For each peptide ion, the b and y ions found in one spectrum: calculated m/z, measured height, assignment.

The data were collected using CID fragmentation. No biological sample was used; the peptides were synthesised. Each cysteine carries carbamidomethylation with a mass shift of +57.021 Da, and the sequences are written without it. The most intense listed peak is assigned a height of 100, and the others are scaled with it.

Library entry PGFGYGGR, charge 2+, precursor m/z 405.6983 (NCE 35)
* 155.081 -> 52 "b2"
* 175.119 -> 6 "y1"
* 226.616 -> 2 "y4²⁺"
* 232.140 -> 3 "y2"
* 289.162 -> 29 "y3"
* 302.150 -> 33 "b3"
* 328.661 -> 8 "y6²⁺"
* 357.172 -> 1 "y7²⁺"
* 359.171 -> 14 "b4"
* 452.225 -> 29 "y4"
* 509.247 -> 100 "y5"
* 522.235 -> 16 "b5"
* 579.256 -> 1 "b6"
* 656.315 -> 95 "y6"
* 713.337 -> 87 "y7"

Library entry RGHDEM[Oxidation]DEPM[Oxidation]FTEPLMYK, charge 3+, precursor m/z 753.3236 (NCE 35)
* 298.133 -> 2 "b5²⁺"
* 310.176 -> 5 "y2"
* 351.189 -> 2 "b3"
* 371.650 -> 2 "b6²⁺"
* 429.164 -> 15 "b7²⁺"
* 441.217 -> 3 "y3"
* 466.216 -> 5 "b4"
* 493.685 -> 21 "b8²⁺"
* 514.760 -> 1 "y8²⁺"
* 542.212 -> 7 "b9²⁺"
* 554.301 -> 1 "y4"
* 588.277 -> 3 "y9²⁺"
* 595.258 -> 7 "b5"
* 615.729 -> 22 "b10²⁺"
* 636.804 -> 100 "y10²⁺"
* 651.353 -> 21 "y5"
* 689.264 -> 15 "b11²⁺"
* 701.325 -> 4 "y11²⁺"
* 739.787 -> 8 "b12²⁺"
* 742.294 -> 10 "b6"
* 780.396 -> 12 "y6"
* 804.309 -> 9 "b13²⁺"
* 832.356 -> 2 "y13²⁺"
* 852.835 -> 1 "b14²⁺"
* 857.321 -> 11 "b7"
* 881.444 -> 24 "y7"
* 896.878 -> 3 "y14²⁺"
* 909.377 -> 9 "b15²⁺"
* 954.391 -> 1 "y15²⁺"
* 974.897 -> 12 "b16²⁺"
* 986.363 -> 74 "b8"
* 1022.920 -> 3 "y16²⁺"
* 1028.512 -> 24 "y8"
* 1056.429 -> 4 "b17²⁺"
* 1175.547 -> 4 "y9"
* 1272.600 -> 18 "y10"

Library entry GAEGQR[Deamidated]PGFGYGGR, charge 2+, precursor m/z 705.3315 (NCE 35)
* 258.108 -> 2 "b3"
* 289.162 -> 3 "y3"
* 315.130 -> 2 "b4"
* 377.678 -> 1 "b8²⁺"
* 443.188 -> 7 "b5"
* 452.225 -> 4 "y4"
* 484.241 -> 6 "y9²⁺"
* 509.247 -> 14 "y5"
* 548.270 -> 4 "y10²⁺"
* 561.254 -> 2 "b11²⁺"
* 576.781 -> 13 "y11²⁺"
* 589.765 -> 1 "b12²⁺"
* 600.274 -> 12 "b6"
* 641.302 -> 13 "y12²⁺"
* 656.315 -> 9 "y6"
* 676.821 -> 3 "y13²⁺"
* 697.326 -> 7 "b7"
* 713.337 -> 5 "y7"
* 754.348 -> 1 "b8"
* 810.389 -> 100 "y8"
* 901.416 -> 5 "b9"
* 958.438 -> 1 "b10"
* 967.474 -> 11 "y9"
* 1121.501 -> 2 "b11"
* 1152.554 -> 1 "y11"
* 1178.522 -> 1 "b12"
* 1235.544 -> 1 "b13"
* 1281.597 -> 2 "y12"

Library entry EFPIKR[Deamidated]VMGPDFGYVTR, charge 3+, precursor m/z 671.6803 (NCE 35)
* 269.653 -> 5 "y4²⁺"
* 276.167 -> 7 "y2"
* 277.118 -> 6 "b2"
* 371.698 -> 3 "y6²⁺"
* 374.171 -> 1 "b3"
* 375.235 -> 11 "y3"
* 429.211 -> 3 "y7²⁺"
* 436.255 -> 7 "b7²⁺"
* 477.738 -> 63 "y8²⁺"
* 487.255 -> 2 "b4"
* 501.776 -> 15 "b8²⁺"
* 506.248 -> 100 "y9²⁺"
* 530.286 -> 14 "b9²⁺"
* 538.298 -> 14 "y4"
* 571.769 -> 34 "y10²⁺"
* 578.813 -> 3 "b10²⁺"
* 595.320 -> 43 "y5"
* 615.350 -> 5 "b5"
* 621.303 -> 5 "y11²⁺"
* 636.326 -> 9 "b11²⁺"
* 699.845 -> 6 "y12²⁺"
* 709.860 -> 14 "b12²⁺"
* 738.371 -> 3 "b13²⁺"
* 742.388 -> 10 "y6"
* 763.893 -> 9 "y13²⁺"
* 772.435 -> 6 "b6"
* 819.903 -> 2 "b14²⁺"
* 820.435 -> 7 "y14²⁺"
* 857.415 -> 2 "y7"
* 868.961 -> 80 "y15²⁺"
* 871.504 -> 15 "b7"
* 919.961 -> 6 "b16²⁺"
* 942.495 -> 3 "y16²⁺"
* 954.468 -> 22 "y8"
* 1002.544 -> 11 "b8"
* 1011.489 -> 39 "y9"
* 1059.566 -> 7 "b9"
* 1142.530 -> 10 "y10"

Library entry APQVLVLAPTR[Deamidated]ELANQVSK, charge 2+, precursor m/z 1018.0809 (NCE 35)
* 333.213 -> 2 "y3"
* 396.224 -> 4 "b4"
* 461.272 -> 2 "y4"
* 509.308 -> 10 "b5"
* 573.809 -> 1 "y10²⁺"
* 575.315 -> 5 "y5"
* 608.377 -> 25 "b6"
* 622.336 -> 6 "y11²⁺"
* 646.352 -> 6 "y6"
* 695.409 -> 3 "b13²⁺"
* 714.396 -> 1 "y13²⁺"
* 721.461 -> 45 "b7"
* 759.436 -> 3 "y7"
* 763.930 -> 5 "y14²⁺"
* 787.949 -> 2 "b15²⁺"
* 792.498 -> 65 "b8"
* 820.473 -> 1 "y15²⁺"
* 851.978 -> 2 "b16²⁺"
* 870.007 -> 3 "y16²⁺"
* 888.479 -> 5 "y8"
* 889.551 -> 4 "b9"
* 901.512 -> 5 "b17²⁺"
* 934.036 -> 4 "y17²⁺"
* 945.028 -> 3 "b18²⁺"
* 982.562 -> 21 "y18²⁺"
* 990.598 -> 4 "b10"
* 1146.611 -> 2 "y10"
* 1147.683 -> 3 "b11"
* 1243.664 -> 100 "y11"
* 1276.726 -> 2 "b12"
* 1314.701 -> 72 "y12"
* 1389.810 -> 2 "b13"
* 1427.785 -> 31 "y13"
* 1460.847 -> 5 "b14"
* 1526.854 -> 11 "y14"
* 1574.890 -> 4 "b15"
* 1639.938 -> 3 "y15"
* 1702.949 -> 2 "b16"
* 1739.006 -> 1 "y16"
* 1802.017 -> 2 "b17"

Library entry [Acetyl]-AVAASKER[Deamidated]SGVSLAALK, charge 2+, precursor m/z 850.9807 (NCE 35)
* 260.197 -> 14 "y2"
* 284.160 -> 43 "b3"
* 331.234 -> 19 "y3"
* 355.198 -> 51 "b4"
* 379.742 -> 5 "y8²⁺"
* 402.271 -> 28 "y4"
* 442.230 -> 31 "b5"
* 472.246 -> 9 "b9²⁺"
* 500.757 -> 4 "b10²⁺"
* 515.355 -> 30 "y5"
* 550.291 -> 11 "b11²⁺"
* 566.322 -> 2 "y11²⁺"
* 570.325 -> 17 "b6"
* 593.807 -> 2 "b12²⁺"
* 602.387 -> 71 "y6"
* 630.370 -> 18 "y12²⁺"
* 650.349 -> 11 "b13²⁺"
* 673.886 -> 49 "y13²⁺"
* 685.867 -> 15 "b14²⁺"
* 699.367 -> 83 "b7"
* 701.456 -> 25 "y7"
* 709.404 -> 29 "y14²⁺"
* 721.386 -> 25 "b15²⁺"
* 744.923 -> 49 "y15²⁺"
* 758.477 -> 59 "y8"
* 777.928 -> 4 "b16²⁺"
* 794.457 -> 31 "y16²⁺"
* 845.509 -> 100 "y9"
* 856.452 -> 6 "b8"
* 943.484 -> 14 "b9"
* 1000.506 -> 9 "b10"
* 1002.594 -> 46 "y10"
* 1099.574 -> 17 "b11"
* 1131.637 -> 74 "y11"
* 1186.606 -> 11 "b12"
* 1259.732 -> 15 "y12"
* 1299.690 -> 12 "b13"
* 1346.764 -> 27 "y13"
* 1370.727 -> 8 "b14"
* 1417.801 -> 4 "y14"
* 1441.765 -> 20 "b15"
* 1488.838 -> 2 "y15"
* 1554.849 -> 8 "b16"

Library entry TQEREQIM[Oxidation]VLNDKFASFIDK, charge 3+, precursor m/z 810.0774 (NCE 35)
* 262.140 -> 5 "y2"
* 322.654 -> 1 "b5²⁺"
* 340.684 -> 2 "y6²⁺"
* 359.156 -> 2 "b3"
* 375.224 -> 5 "y3"
* 386.683 -> 4 "b6²⁺"
* 414.219 -> 4 "y7²⁺"
* 443.225 -> 5 "b7²⁺"
* 478.266 -> 11 "y8²⁺"
* 515.257 -> 4 "b4"
* 516.743 -> 10 "b8²⁺"
* 522.292 -> 5 "y4"
* 535.779 -> 5 "y9²⁺"
* 566.277 -> 8 "b9²⁺"
* 592.801 -> 7 "y10²⁺"
* 609.324 -> 9 "y5"
* 622.819 -> 7 "b10²⁺"
* 644.300 -> 9 "b5"
* 649.343 -> 8 "y11²⁺"
* 679.840 -> 4 "b11²⁺"
* 680.361 -> 17 "y6"
* 698.877 -> 8 "y12²⁺"
* 737.354 -> 14 "b12²⁺"
* 772.358 -> 36 "b6"
* 801.401 -> 100 "b13²⁺"
* 827.430 -> 19 "y7"
* 828.937 -> 14 "y14²⁺"
* 874.935 -> 4 "b14²⁺"
* 885.442 -> 15 "b7"
* 892.966 -> 13 "y15²⁺"
* 910.454 -> 14 "b15²⁺"
* 953.970 -> 10 "b16²⁺"
* 955.525 -> 12 "y8"
* 957.487 -> 21 "y16²⁺"
* 1027.504 -> 13 "b17²⁺"
* 1032.478 -> 13 "b8"
* 1035.538 -> 12 "y17²⁺"
* 1070.552 -> 16 "y9"
* 1084.046 -> 24 "b18²⁺"
* 1100.059 -> 13 "y18²⁺"
* 1131.546 -> 19 "b9"
* 1141.560 -> 40 "b19²⁺"
* 1164.089 -> 3 "y19²⁺"
* 1184.595 -> 17 "y10"
* 1244.630 -> 14 "b10"
* 1297.679 -> 3 "y11"
* 1358.673 -> 2 "b11"
* 1396.747 -> 3 "y12"
* 1473.700 -> 11 "b12"

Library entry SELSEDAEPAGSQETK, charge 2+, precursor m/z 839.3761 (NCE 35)
* 330.166 -> 3 "b3"
* 377.203 -> 2 "y3"
* 417.198 -> 2 "b4"
* 505.262 -> 2 "y4"
* 546.241 -> 2 "b5"
* 592.294 -> 3 "y5"
* 631.281 -> 1 "y12²⁺"
* 649.315 -> 9 "y6"
* 661.268 -> 5 "b6"
* 674.797 -> 4 "y13²⁺"
* 720.352 -> 2 "y7"
* 731.339 -> 15 "y14²⁺"
* 732.305 -> 7 "b7"
* 817.405 -> 100 "y8"
* 861.347 -> 21 "b8"
* 946.448 -> 19 "y9"
* 1017.485 -> 10 "y10"
* 1029.437 -> 5 "b10"
* 1086.459 -> 2 "b11"
* 1132.512 -> 12 "y11"
* 1173.491 -> 3 "b12"
* 1261.554 -> 6 "y12"
* 1301.549 -> 2 "b13"
* 1348.586 -> 8 "y13"
* 1430.592 -> 3 "b14"
* 1531.639 -> 2 "b15"

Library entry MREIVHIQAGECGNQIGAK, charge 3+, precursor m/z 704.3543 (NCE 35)
* 218.150 -> 2 "y2"
* 258.661 -> 1 "y5²⁺"
* 275.171 -> 19 "y3"
* 315.176 -> 1 "b5²⁺"
* 344.193 -> 1 "y7²⁺"
* 383.705 -> 67 "b6²⁺"
* 388.255 -> 10 "y4"
* 417.191 -> 4 "b3"
* 424.208 -> 2 "y8²⁺"
* 440.247 -> 40 "b7²⁺"
* 488.729 -> 2 "y9²⁺"
* 504.276 -> 100 "b8²⁺"
* 516.314 -> 5 "y5"
* 517.240 -> 1 "y10²⁺"
* 530.276 -> 16 "b4"
* 539.795 -> 63 "b9²⁺"
* 552.759 -> 2 "y11²⁺"
* 568.306 -> 21 "b10²⁺"
* 616.788 -> 9 "y12²⁺"
* 629.344 -> 66 "b5"
* 630.357 -> 13 "y6"
* 632.827 -> 45 "b11²⁺"
* 673.330 -> 40 "y13²⁺"
* 687.378 -> 54 "y7"
* 712.842 -> 4 "b12²⁺"
* 741.353 -> 23 "b13²⁺"
* 766.403 -> 90 "b6"
* 791.394 -> 5 "y15²⁺"
* 798.375 -> 14 "b14²⁺"
* 847.409 -> 61 "y8"
* 847.936 -> 12 "y16²⁺"
* 862.404 -> 45 "b15²⁺"
* 879.487 -> 45 "b7"
* 912.457 -> 5 "y17²⁺"
* 918.946 -> 38 "b16²⁺"
* 947.457 -> 19 "b17²⁺"
* 976.452 -> 15 "y9"
* 982.975 -> 30 "b18²⁺"
* 1007.545 -> 10 "b8"
* 1033.473 -> 92 "y10"
* 1078.583 -> 4 "b9"
* 1104.510 -> 92 "y11"
* 1135.604 -> 7 "b10"
* 1232.569 -> 28 "y12"
* 1264.647 -> 3 "b11"
* 1345.653 -> 8 "y13"

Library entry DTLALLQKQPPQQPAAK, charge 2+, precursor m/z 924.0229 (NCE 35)
* 330.166 -> 2 "b3"
* 386.240 -> 10 "y4"
* 401.203 -> 4 "b4"
* 514.298 -> 10 "y5"
* 610.841 -> 1 "y11²⁺"
* 627.371 -> 10 "b6"
* 667.377 -> 3 "b12²⁺"
* 723.925 -> 3 "y13²⁺"
* 739.410 -> 6 "y7"
* 755.430 -> 7 "b7"
* 759.444 -> 6 "y14²⁺"
* 815.986 -> 4 "y15²⁺"
* 836.462 -> 100 "y8"
* 850.970 -> 2 "b16²⁺"
* 866.509 -> 10 "y16²⁺"
* 883.525 -> 6 "b8"
* 964.521 -> 8 "y9"
* 1011.583 -> 56 "b9"
* 1092.616 -> 14 "y10"
* 1108.636 -> 4 "b10"
* 1205.689 -> 2 "b11"
* 1220.675 -> 10 "y11"
* 1333.759 -> 11 "y12"
* 1446.843 -> 4 "y13"
* 1461.806 -> 7 "b13"
* 1629.896 -> 2 "b15"

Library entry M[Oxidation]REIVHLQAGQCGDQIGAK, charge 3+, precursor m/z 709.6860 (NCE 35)
* 275.171 -> 4 "y3"
* 388.255 -> 3 "y4"
* 391.703 -> 20 "b6²⁺"
* 424.700 -> 1 "y8²⁺"
* 448.245 -> 11 "b7²⁺"
* 488.729 -> 1 "y9²⁺"
* 512.274 -> 19 "b8²⁺"
* 516.314 -> 8 "y5"
* 517.240 -> 1 "y10²⁺"
* 546.270 -> 3 "b4"
* 547.792 -> 12 "b9²⁺"
* 552.759 -> 2 "y11²⁺"
* 576.303 -> 7 "b10²⁺"
* 616.788 -> 2 "y12²⁺"
* 631.341 -> 3 "y6"
* 640.332 -> 12 "b11²⁺"
* 645.339 -> 18 "b5"
* 673.330 -> 9 "y13²⁺"
* 688.362 -> 100 "y7"
* 720.348 -> 2 "b12²⁺"
* 741.860 -> 5 "y14²⁺"
* 748.858 -> 2 "b13²⁺"
* 782.398 -> 14 "b6"
* 791.394 -> 2 "y15²⁺"
* 806.372 -> 15 "b14²⁺"
* 848.393 -> 12 "y8"
* 870.401 -> 10 "b15²⁺"
* 895.482 -> 9 "b7"
* 926.943 -> 9 "b16²⁺"
* 955.454 -> 5 "b17²⁺"
* 976.452 -> 4 "y9"
* 990.973 -> 8 "b18²⁺"
* 1033.473 -> 22 "y10"
* 1104.510 -> 19 "y11"
* 1232.569 -> 5 "y12"
* 1345.653 -> 2 "y13"

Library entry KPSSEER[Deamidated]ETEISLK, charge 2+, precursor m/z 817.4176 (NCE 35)
* 260.197 -> 13 "y2"
* 313.187 -> 6 "b3"
* 347.229 -> 54 "y3"
* 400.219 -> 3 "b4"
* 460.313 -> 65 "y4"
* 523.243 -> 1 "b9²⁺"
* 529.262 -> 26 "b5"
* 553.290 -> 1 "y9²⁺"
* 587.765 -> 6 "b10²⁺"
* 589.356 -> 14 "y5"
* 617.812 -> 3 "y10²⁺"
* 644.307 -> 18 "b11²⁺"
* 658.304 -> 36 "b6"
* 661.328 -> 9 "y11²⁺"
* 687.823 -> 7 "b12²⁺"
* 690.403 -> 64 "y6"
* 704.844 -> 22 "y12²⁺"
* 744.365 -> 70 "b13²⁺"
* 753.370 -> 100 "y13²⁺"
* 819.446 -> 66 "y7"
* 944.432 -> 16 "b8"
* 976.531 -> 20 "y8"
* 1045.480 -> 9 "b9"
* 1105.573 -> 16 "y9"
* 1174.522 -> 33 "b10"
* 1234.616 -> 6 "y10"
* 1287.606 -> 29 "b11"
* 1321.648 -> 18 "y11"
* 1374.638 -> 15 "b12"
* 1408.680 -> 40 "y12"
* 1487.722 -> 19 "b13"
* 1505.733 -> 16 "y13"

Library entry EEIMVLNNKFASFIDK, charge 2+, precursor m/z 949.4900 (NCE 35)
* 372.177 -> 10 "b3"
* 375.224 -> 3 "y3"
* 478.266 -> 3 "y8²⁺"
* 503.217 -> 10 "b4"
* 522.292 -> 9 "y4"
* 536.279 -> 9 "b9²⁺"
* 602.285 -> 19 "b5"
* 609.324 -> 13 "y5"
* 645.332 -> 3 "b11²⁺"
* 648.851 -> 17 "y11²⁺"
* 680.361 -> 13 "y6"
* 698.385 -> 16 "y12²⁺"
* 715.370 -> 21 "b6"
* 762.382 -> 2 "b13²⁺"
* 763.905 -> 60 "y13²⁺"
* 818.924 -> 17 "b14²⁺"
* 820.447 -> 55 "y14²⁺"
* 827.430 -> 49 "y7"
* 829.412 -> 7 "b7"
* 876.437 -> 47 "b15²⁺"
* 884.969 -> 31 "y15²⁺"
* 955.525 -> 14 "y8"
* 1069.568 -> 24 "y9"
* 1071.550 -> 9 "b9"
* 1183.611 -> 83 "y10"
* 1218.619 -> 14 "b10"
* 1289.656 -> 24 "b11"
* 1296.695 -> 100 "y11"
* 1376.688 -> 21 "b12"
* 1395.763 -> 44 "y12"
* 1523.756 -> 14 "b13"
* 1526.804 -> 31 "y13"
* 1636.840 -> 14 "b14"
* 1639.888 -> 8 "y14"
* 1751.867 -> 12 "b15"
* 1768.930 -> 2 "y15"

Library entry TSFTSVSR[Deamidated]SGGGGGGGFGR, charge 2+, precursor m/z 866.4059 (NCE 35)
* 336.155 -> 2 "b3"
* 361.172 -> 2 "y9²⁺"
* 379.209 -> 29 "y3"
* 433.199 -> 4 "y11²⁺"
* 436.230 -> 8 "y4"
* 437.203 -> 11 "b4"
* 493.252 -> 16 "y5"
* 506.241 -> 9 "b10²⁺"
* 524.235 -> 4 "b5"
* 534.751 -> 1 "b11²⁺"
* 550.273 -> 16 "y6"
* 555.258 -> 4 "y13²⁺"
* 591.773 -> 24 "b13²⁺"
* 604.792 -> 23 "y14²⁺"
* 607.295 -> 26 "y7"
* 620.284 -> 3 "b14²⁺"
* 623.304 -> 21 "b6"
* 648.308 -> 8 "y15²⁺"
* 648.794 -> 1 "b15²⁺"
* 664.316 -> 23 "y8"
* 677.305 -> 5 "b16²⁺"
* 698.832 -> 20 "y16²⁺"
* 710.336 -> 7 "b7"
* 721.338 -> 29 "y9"
* 750.839 -> 11 "b17²⁺"
* 772.366 -> 35 "y17²⁺"
* 778.359 -> 71 "y10"
* 779.350 -> 36 "b18²⁺"
* 815.882 -> 1 "y18²⁺"
* 954.453 -> 15 "b9"
* 1011.474 -> 7 "b10"
* 1022.476 -> 36 "y12"
* 1068.496 -> 6 "b11"
* 1109.508 -> 100 "y13"
* 1125.517 -> 4 "b12"
* 1182.539 -> 5 "b13"
* 1208.577 -> 14 "y14"
* 1239.560 -> 5 "b14"
* 1295.609 -> 26 "y15"
* 1296.582 -> 18 "b15"
* 1396.656 -> 6 "y16"
* 1500.671 -> 4 "b17"
* 1543.725 -> 2 "y17"
* 1557.693 -> 6 "b18"